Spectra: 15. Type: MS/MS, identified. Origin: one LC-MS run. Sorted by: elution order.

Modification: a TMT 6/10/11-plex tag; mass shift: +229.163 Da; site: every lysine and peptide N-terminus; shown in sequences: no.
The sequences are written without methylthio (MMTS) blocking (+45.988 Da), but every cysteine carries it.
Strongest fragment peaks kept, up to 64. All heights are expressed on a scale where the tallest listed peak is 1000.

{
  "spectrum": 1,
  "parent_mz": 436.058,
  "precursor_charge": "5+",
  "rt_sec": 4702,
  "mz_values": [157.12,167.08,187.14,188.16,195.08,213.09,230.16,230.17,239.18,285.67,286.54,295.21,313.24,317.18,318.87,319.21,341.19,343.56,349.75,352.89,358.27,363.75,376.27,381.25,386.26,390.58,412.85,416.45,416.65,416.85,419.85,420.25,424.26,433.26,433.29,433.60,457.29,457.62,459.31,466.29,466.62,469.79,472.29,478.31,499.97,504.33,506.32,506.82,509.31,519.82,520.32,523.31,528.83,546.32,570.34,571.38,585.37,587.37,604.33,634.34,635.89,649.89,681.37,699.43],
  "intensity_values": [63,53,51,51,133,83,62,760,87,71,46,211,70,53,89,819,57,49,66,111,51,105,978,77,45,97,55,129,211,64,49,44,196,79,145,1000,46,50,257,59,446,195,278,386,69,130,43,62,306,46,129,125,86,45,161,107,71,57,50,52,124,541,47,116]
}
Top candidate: RKPDTIEVQQM(+15.99)K
Est. probability: 99%
Elemental formula: C86[13C]12H169N22[15N]3O27S | Measured neutral mass: 2175.254 Da
Assignments:
213.09: int. PD
230.17: whole tag
319.21: b4^3
352.89: b5^3
363.75: b2-NH3^2
376.27: y1
390.58: b6^3
433.60: b7^3
459.31: y2-CH4SO
466.62: b8^3
469.79: b4-NH3^2
478.31: b4^2
509.31: b9^3
519.82: b5-H2O^2
520.32: b5-NH3^2
523.31: y2
528.83: b5^2
570.34: int. KPD
585.37: b6^2
587.37: y3-CH4SO
634.34: y3-NH3
649.89: b7^2
699.43: b8^2

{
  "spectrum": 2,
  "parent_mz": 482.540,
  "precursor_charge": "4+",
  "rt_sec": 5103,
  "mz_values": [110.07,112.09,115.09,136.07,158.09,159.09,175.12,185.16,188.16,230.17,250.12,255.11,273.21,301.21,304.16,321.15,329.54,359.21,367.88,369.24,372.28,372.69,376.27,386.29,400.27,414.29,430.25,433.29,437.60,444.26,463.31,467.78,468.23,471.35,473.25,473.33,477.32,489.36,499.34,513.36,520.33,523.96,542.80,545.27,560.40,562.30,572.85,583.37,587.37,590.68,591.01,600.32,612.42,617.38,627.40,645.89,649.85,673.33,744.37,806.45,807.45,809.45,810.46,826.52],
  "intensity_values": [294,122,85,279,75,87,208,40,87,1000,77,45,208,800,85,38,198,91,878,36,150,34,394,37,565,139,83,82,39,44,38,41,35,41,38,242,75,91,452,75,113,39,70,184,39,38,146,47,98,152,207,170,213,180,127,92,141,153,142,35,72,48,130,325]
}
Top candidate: AVVIVDDRGRPSGK
Est. probability: 99%
Elemental formula: C78[13C]8H149N23[15N]2O24 | Measured neutral mass: 1926.131 Da
Assignments:
112.09: imm(R-NH3)
230.17: whole tag
273.21: a1
301.21: b1
329.54: y7^3
367.88: y8^3
372.28: a2
376.27: y1
400.27: b2
433.29: y2
437.60: b10^3
471.35: a3
499.34: b3
520.33: y3
542.80: y8-NH3^2
600.32: y9-NH3^2
612.42: b4
617.38: y4
649.85: y10-NH3^2
826.52: b6

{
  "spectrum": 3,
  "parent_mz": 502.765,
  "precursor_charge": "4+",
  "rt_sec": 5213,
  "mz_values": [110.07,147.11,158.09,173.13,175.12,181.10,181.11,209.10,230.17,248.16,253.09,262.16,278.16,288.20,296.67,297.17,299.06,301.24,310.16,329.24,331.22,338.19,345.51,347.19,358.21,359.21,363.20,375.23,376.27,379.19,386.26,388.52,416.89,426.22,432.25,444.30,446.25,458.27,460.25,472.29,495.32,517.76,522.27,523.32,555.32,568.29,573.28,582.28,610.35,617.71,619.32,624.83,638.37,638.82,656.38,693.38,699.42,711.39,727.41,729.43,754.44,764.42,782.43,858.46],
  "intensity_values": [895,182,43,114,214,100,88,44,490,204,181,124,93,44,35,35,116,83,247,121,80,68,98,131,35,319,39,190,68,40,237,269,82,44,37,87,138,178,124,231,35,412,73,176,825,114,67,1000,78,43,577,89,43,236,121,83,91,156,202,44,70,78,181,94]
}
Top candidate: VGHSTAHDEIIPM(+15.99)SIR
Est. probability: 99%
Elemental formula: C83[13C]4H143N24[15N]O27S | Measured neutral mass: 2007.031 Da
Assignments:
110.07: imm(H)
158.09: y1-NH3
175.12: y1
181.11: int. AH-CO
209.10: int. AH
230.17: whole tag
253.09: int. HD
262.16: b3^2
278.16: y5-CH4SO^2
288.20: y2
296.67: b4-H2O^2
301.24: a1
310.16: y5^2
329.24: b1
345.51: b8^3
347.19: b5-H2O^2
358.21: y3-NH3
375.23: y3
386.26: b2
388.52: b9^3
426.22: b10^3
458.27: y4-CH4SO
460.25: b7^2
495.32: a3
517.76: b8^2
522.27: y4
523.32: b3
555.32: y5-CH4SO
573.28: b9-H2O^2
582.28: b9^2
610.35: b4
619.32: y5
638.82: b10^2
693.38: b5-H2O
711.39: b5
754.44: a6
764.42: b6-H2O
782.43: b6

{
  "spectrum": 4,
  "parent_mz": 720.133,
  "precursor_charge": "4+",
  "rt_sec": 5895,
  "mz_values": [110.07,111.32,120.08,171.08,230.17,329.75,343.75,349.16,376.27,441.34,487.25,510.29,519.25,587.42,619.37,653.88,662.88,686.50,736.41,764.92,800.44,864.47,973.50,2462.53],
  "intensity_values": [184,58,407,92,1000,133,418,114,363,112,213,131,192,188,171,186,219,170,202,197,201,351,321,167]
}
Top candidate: KVPPQNDSFGAQLPPM(+15.99)HQQQR
Est. probability: 90%
Elemental formula: C120[13C]8H203N35[15N]2O36S | Measured neutral mass: 2876.503 Da
Assignments:
110.07: imm(H)
120.08: imm(F)
230.17: whole tag
343.75: b2^2
487.25: y8-CH4SO^2
519.25: y8^2
587.42: b1
619.37: b7^2
653.88: b8-H2O^2
662.88: b8^2
686.50: b2
736.41: b9^2
764.92: b10^2
800.44: b11^2
864.47: b12^2
973.50: y8-CH4SO

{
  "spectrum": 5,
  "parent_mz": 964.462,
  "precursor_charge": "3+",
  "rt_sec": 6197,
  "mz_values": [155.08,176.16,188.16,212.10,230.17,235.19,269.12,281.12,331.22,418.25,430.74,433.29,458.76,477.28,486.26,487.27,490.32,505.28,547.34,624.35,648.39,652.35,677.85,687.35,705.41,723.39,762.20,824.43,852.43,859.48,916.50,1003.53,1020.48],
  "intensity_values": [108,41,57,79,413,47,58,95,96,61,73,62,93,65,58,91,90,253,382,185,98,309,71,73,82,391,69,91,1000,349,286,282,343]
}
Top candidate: TSSFAEPGGGGGGGGGGPGGSASGPGGTGGGK
Est. probability: 90%
Elemental formula: C113[13C]8H189N35[15N]2O45 | Measured neutral mass: 2890.364 Da
Assignments:
155.08: int. PG
212.10: int. PGG
230.17: whole tag
269.12: int. PGGG
331.22: b1
418.25: b2
433.29: y2
458.76: y9^2
477.28: a3
487.27: b3-H2O
490.32: y3
505.28: b3
547.34: y4
624.35: a4
648.39: y5
652.35: b4
677.85: y15-H2O^2
705.41: y6
723.39: b5
824.43: a6
852.43: b6
859.48: y8
916.50: y9
1003.53: y10
1020.48: y26^2

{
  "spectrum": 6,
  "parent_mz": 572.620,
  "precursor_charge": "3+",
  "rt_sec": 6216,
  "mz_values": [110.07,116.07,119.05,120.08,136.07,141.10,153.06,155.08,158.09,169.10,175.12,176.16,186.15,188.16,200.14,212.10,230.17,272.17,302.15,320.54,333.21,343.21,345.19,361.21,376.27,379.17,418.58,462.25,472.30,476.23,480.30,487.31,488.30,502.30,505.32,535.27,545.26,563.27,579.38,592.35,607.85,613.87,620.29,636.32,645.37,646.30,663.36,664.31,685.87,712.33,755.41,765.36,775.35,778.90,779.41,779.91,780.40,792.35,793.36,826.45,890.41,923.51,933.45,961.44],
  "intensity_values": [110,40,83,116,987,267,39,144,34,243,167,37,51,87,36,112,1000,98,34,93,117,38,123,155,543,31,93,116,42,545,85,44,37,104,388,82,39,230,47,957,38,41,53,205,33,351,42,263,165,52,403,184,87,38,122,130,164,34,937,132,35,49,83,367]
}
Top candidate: MDSTEPAYSEK
Est. probability: 99%
Elemental formula: C68[13C]8H120N14[15N]2O26S | Measured neutral mass: 1714.838 Da
Assignments:
136.07: imm(Y)
141.10: int. PA-CO
169.10: int. PA
230.17: whole tag
333.21: a1
361.21: b1
376.27: y1
462.25: y6^2
476.23: b2
487.31: y2-H2O
505.32: y2
535.27: a3
545.26: b3-H2O
563.27: b3
592.35: y3
636.32: a4
646.30: b4-H2O
664.31: b4
755.41: y4
765.36: a5
775.35: b5-H2O
793.36: b5
826.45: y5
890.41: b6
923.51: y6
933.45: a7
961.44: b7

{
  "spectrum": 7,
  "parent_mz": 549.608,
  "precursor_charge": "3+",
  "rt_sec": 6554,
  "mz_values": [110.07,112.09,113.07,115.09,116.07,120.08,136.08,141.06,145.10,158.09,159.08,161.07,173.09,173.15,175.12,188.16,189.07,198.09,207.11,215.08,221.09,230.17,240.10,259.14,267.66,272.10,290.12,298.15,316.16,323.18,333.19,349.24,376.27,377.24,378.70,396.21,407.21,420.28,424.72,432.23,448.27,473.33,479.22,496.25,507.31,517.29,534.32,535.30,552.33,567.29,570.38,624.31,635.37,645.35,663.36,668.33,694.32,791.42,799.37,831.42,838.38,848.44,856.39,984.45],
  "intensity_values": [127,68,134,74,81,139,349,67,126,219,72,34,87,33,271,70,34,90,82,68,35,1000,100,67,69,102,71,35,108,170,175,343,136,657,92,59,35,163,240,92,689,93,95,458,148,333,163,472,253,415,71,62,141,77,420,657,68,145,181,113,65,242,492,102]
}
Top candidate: FASQQGMTAYGTR
Est. probability: 99%
Elemental formula: C68[13C]4H112N19[15N]O22S | Measured neutral mass: 1645.802 Da
Assignments:
112.09: imm(R-NH3)
120.08: imm(F)
136.08: imm(Y)
141.06: int. AS-H2O
145.10: int. TA-CO
158.09: y1-NH3
159.08: int. AS
161.07: int. GM-CO
173.09: int. TA
175.12: y1
189.07: int. GM
221.09: int. YG
230.17: whole tag
259.14: y2-NH3
272.10: int. GMT-H2O
290.12: int. GMT
316.16: y3-NH3
333.19: y3
349.24: a1
377.24: b1
420.28: a2
448.27: b2
479.22: y4-NH3
496.25: y4
507.31: a3
517.29: b3-H2O
535.30: b3
567.29: y5
635.37: a4
645.35: b4-H2O
663.36: b4
668.33: y6
791.42: b5
799.37: y7
831.42: b6-NH3
838.38: y8-H2O
848.44: b6
856.39: y8
984.45: y9

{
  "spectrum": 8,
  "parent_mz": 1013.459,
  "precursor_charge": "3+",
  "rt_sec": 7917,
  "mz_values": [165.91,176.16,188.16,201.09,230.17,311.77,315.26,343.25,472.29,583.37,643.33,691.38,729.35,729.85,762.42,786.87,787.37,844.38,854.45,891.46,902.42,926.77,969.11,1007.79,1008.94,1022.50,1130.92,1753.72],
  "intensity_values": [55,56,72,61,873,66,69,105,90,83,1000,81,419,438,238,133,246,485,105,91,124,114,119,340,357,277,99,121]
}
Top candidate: LERENAEVDGDDDAEEMEAKAED
Est. probability: 90%
Elemental formula: C117[13C]8H198N30[15N]2O53S | Measured neutral mass: 3037.355 Da
Assignments:
201.09: int. AE
230.17: whole tag
315.26: a1
343.25: b1
472.29: b2
643.33: b9^2
691.38: y4
729.35: b11^2
729.85: b11^2 isotope
762.42: y5
786.87: b12^2
787.37: b12^2 isotope
844.38: b13^2
854.45: b5-NH3
891.46: y6
1007.79: prec-NH3^3
1008.94: b16^2
1022.50: y7
1753.72: y14

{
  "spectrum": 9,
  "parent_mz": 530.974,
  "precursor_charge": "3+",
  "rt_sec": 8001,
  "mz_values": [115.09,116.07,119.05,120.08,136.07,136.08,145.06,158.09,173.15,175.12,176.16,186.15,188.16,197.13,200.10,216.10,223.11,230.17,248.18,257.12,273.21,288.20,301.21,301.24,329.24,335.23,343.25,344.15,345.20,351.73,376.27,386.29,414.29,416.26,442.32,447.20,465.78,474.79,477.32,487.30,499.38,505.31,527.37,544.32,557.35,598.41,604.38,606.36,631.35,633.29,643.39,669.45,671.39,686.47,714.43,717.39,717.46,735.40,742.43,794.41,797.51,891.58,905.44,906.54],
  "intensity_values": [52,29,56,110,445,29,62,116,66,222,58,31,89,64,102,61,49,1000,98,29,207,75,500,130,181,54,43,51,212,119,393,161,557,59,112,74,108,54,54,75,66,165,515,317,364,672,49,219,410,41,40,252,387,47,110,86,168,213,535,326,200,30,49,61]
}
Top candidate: ALIAAQYSGAQIR
Est. probability: 99%
Elemental formula: C68[13C]4H120N19[15N]O20 | Measured neutral mass: 1589.900 Da
Assignments:
136.07: imm(Y)
145.06: int. SG
158.09: y1-NH3
175.12: y1
200.10: int. AQ
216.10: int. SGA
230.17: whole tag
257.12: int. GAQ
273.21: a1
288.20: y2
301.21: b1
344.15: int. SGAQ
386.29: a2
414.29: b2
416.26: y3
487.30: y4
499.38: a3
527.37: b3
544.32: y5
598.41: b4
631.35: y6
669.45: b5
794.41: y7
797.51: b6
905.44: y8-NH3

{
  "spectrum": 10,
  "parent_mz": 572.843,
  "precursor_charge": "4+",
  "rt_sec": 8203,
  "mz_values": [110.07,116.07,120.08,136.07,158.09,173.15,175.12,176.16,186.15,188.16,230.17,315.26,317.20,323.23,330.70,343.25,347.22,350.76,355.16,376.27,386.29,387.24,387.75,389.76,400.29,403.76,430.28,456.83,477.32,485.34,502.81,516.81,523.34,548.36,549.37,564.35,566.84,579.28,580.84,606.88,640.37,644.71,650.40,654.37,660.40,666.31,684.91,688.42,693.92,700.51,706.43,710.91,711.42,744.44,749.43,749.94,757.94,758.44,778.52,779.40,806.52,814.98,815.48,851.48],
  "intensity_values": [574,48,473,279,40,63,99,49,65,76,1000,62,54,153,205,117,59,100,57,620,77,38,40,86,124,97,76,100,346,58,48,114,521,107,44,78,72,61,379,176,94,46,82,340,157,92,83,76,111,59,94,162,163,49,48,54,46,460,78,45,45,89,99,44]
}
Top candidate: LKVIGQDSSEIHFK
Est. probability: 99%
Elemental formula: C96[13C]12H177N22[15N]3O28 | Measured neutral mass: 2287.343 Da
Assignments:
110.07: imm(H)
120.08: imm(F)
230.17: whole tag
315.26: a1
330.70: y3^2
343.25: b1
350.76: b2^2
376.27: y1
387.24: y4^2
400.29: b3^2
456.83: b4^2
485.34: b5^2
523.34: y2
549.37: b6^2
606.88: b7^2
650.40: b8^2
660.40: y3
684.91: b9-H2O^2
693.92: b9^2
700.51: b2
749.43: b10-H2O^2
749.94: b10-H2O^2 isotope
758.44: b10^2
814.98: b11^2
815.48: b11^2 isotope

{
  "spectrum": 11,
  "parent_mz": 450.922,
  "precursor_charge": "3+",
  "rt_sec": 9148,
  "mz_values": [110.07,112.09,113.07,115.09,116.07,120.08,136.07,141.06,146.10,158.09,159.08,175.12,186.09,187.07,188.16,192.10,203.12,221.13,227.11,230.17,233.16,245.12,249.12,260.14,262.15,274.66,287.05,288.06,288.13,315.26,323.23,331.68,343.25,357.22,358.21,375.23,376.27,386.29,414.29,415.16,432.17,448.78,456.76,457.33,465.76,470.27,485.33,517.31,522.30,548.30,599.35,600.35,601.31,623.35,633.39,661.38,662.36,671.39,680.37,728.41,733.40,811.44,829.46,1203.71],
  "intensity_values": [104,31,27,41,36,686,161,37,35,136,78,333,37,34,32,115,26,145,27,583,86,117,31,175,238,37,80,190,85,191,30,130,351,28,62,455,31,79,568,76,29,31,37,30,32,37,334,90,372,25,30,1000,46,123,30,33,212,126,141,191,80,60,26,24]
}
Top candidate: LAADAGTFLSR
Est. probability: 99%
Elemental formula: C57[13C]4H100N15[15N]O18 | Measured neutral mass: 1349.744 Da
Assignments:
112.09: imm(R-NH3)
120.08: imm(F)
141.06: int. GT-H2O
158.09: y1-NH3
159.08: int. GT
175.12: y1
187.07: int. AD
221.13: int. TF-CO
230.17: whole tag
245.12: y2-NH3
249.12: int. TF
262.15: y2
315.26: a1
331.68: y6-H2O^2
343.25: b1
357.22: y3-H2O
358.21: y3-NH3
375.23: y3
386.29: a2
414.29: b2
457.33: a3
485.33: b3
522.30: y4
600.35: b4
623.35: y5
662.36: y6-H2O
671.39: b5
680.37: y6
728.41: b6
733.40: y7-H2O
811.44: b7-H2O
829.46: b7

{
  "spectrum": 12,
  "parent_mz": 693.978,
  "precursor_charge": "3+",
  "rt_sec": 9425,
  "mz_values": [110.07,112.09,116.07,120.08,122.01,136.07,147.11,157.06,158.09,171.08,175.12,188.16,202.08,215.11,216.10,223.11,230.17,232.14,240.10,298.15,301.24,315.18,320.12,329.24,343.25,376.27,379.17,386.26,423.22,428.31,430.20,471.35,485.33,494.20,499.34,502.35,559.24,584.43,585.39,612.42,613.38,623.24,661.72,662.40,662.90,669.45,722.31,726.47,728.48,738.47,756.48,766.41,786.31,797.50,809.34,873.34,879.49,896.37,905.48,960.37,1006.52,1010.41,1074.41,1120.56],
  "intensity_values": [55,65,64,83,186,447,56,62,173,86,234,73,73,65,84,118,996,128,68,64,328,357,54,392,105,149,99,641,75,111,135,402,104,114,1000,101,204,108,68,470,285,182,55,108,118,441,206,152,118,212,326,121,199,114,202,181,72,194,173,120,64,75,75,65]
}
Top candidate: VGLIGSCTNSSYEDM(+15.99)GR
Est. probability: 99%
Elemental formula: C81[13C]4H139N22[15N]O31S3 | Measured neutral mass: 2078.912 Da
Assignments:
112.09: imm(R-NH3)
136.07: imm(Y)
158.09: y1-NH3
175.12: y1
202.08: int. NS
215.11: y2-NH3
216.10: int. TN
230.17: whole tag
232.14: y2
301.24: a1
315.18: y3-CH4SO
329.24: b1
379.17: y3
386.26: b2
430.20: y4-CH4SO
471.35: a3
494.20: y4
499.34: b3
559.24: y5-CH4SO
584.43: a4
612.42: b4
623.24: y5
669.45: b5
722.31: y6-CH4SO
728.48: a6
738.47: b6-H2O
756.48: b6
786.31: y6
809.34: y7-CH4SO
873.34: y7
896.37: y8-CH4SO
905.48: b7
960.37: y8
1006.52: b8
1010.41: y9-CH4SO
1074.41: y9
1120.56: b9

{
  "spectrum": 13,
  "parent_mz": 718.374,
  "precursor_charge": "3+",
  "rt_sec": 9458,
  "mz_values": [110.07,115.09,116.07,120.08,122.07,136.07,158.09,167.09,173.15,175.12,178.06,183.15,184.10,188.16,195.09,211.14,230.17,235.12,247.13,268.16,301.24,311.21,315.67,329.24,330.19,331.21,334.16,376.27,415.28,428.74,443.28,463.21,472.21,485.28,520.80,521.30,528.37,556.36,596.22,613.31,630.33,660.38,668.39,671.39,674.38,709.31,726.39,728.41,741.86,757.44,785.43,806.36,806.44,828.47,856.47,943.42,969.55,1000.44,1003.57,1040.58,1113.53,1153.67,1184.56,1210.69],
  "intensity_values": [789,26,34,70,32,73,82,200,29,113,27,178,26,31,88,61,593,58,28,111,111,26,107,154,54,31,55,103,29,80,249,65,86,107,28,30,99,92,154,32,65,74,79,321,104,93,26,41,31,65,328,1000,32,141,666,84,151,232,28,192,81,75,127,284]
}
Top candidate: VNIDGGAIALGHPLGASGCR
Est. probability: 99%
Elemental formula: C88[13C]4H154N27[15N]O27S2 | Measured neutral mass: 2152.100 Da
Assignments:
110.07: imm(H)
158.09: y1-NH3
167.09: int. GH-CO
175.12: y1
183.15: int. PL-CO
195.09: int. GH
211.14: int. PL
230.17: whole tag
235.12: int. HP
268.16: int. PLG
301.24: a1
329.24: b1
415.28: a2
443.28: b2
463.21: y9-H2O^2
472.21: y9^2
528.37: a3
556.36: b3
596.22: y6
671.39: b4
674.38: b12^2
709.31: y7
728.41: b5
741.86: y16^2
757.44: a6
785.43: b6
806.36: y8
828.47: a7
856.47: b7
943.42: y9
969.55: b8
1000.44: y10
1040.58: b9
1113.53: y11
1153.67: b10
1184.56: y12
1210.69: b11

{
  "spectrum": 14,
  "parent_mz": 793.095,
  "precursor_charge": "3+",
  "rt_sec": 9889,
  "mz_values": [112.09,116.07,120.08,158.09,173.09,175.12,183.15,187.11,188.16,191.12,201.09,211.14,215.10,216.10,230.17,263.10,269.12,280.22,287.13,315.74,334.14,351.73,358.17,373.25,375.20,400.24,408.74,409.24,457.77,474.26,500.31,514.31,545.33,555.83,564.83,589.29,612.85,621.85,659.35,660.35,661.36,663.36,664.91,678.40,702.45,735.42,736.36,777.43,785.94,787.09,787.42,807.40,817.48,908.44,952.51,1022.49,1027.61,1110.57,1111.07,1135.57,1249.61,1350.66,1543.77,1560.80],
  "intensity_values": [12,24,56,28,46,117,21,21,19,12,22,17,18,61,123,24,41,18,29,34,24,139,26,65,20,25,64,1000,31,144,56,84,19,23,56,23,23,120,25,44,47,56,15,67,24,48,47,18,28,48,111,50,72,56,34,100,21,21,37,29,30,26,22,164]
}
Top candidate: KDDPLTNLNTAFDVAER
Est. probability: 99%
Elemental formula: C98[13C]8H171N25[15N]2O34 | Measured neutral mass: 2376.263 Da
Assignments:
112.09: imm(R-NH3)
120.08: imm(F)
158.09: y1-NH3
173.09: int. TA
175.12: y1
183.15: int. PL-CO
187.11: int. DV-CO
201.09: int. AE
211.14: int. PL
215.10: int. DV
216.10: int. TN
230.17: whole tag
263.10: int. FD
287.13: y2-NH3
334.14: int. AFD
351.73: b2^2
358.17: y3-NH3
375.20: y3
400.24: b3-H2O^2
409.24: b3^2
457.77: b4^2
474.26: y4
514.31: b5^2
555.83: b6-H2O^2
564.83: b6^2
589.29: y5
612.85: b7-H2O^2
621.85: b7^2
678.40: b8^2
702.45: b2
735.42: b9^2
736.36: y6
777.43: b10-NH3^2
785.94: b10^2
787.09: prec-H2O^3
787.42: prec-NH3^3
807.40: y7
817.48: b3
908.44: y8
952.51: b13^2
1022.49: y9
1027.61: b5
1135.57: y10
1249.61: y11
1350.66: y12
1543.77: y14-NH3
1560.80: y14

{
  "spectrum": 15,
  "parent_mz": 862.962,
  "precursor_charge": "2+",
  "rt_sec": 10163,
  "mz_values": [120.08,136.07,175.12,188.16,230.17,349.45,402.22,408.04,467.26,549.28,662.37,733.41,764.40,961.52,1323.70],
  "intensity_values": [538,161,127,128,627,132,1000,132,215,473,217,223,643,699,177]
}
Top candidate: GDFLALDLGGTNFR
Est. probability: 90%
Elemental formula: C75[13C]4H122N19[15N]O23 | Measured neutral mass: 1723.909 Da
Assignments:
120.08: imm(F)
175.12: y1
230.17: whole tag
402.22: b2
549.28: b3
662.37: b4
733.41: b5
764.40: y7
961.52: b7
1323.70: y12

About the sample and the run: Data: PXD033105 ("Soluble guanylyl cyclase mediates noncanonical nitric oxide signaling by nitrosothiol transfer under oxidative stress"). The study covers Mus musculus and Rattus norvegicus. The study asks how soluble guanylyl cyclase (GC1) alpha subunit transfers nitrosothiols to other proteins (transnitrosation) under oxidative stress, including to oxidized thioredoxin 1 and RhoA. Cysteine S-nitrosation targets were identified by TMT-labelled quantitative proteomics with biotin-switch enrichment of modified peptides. Proteins digested with trypsin, TMT 10-plex labelled, pooled, high-pH RP fractionated; biotinylated (formerly S-nitrosated) peptides enriched by avidin affinity; nano-LC C18 on Orbitrap, data-dependent CID MS/MS. Peptides were generated by digestion with trypsin. Instrument of acquisition: Q Exactive HF.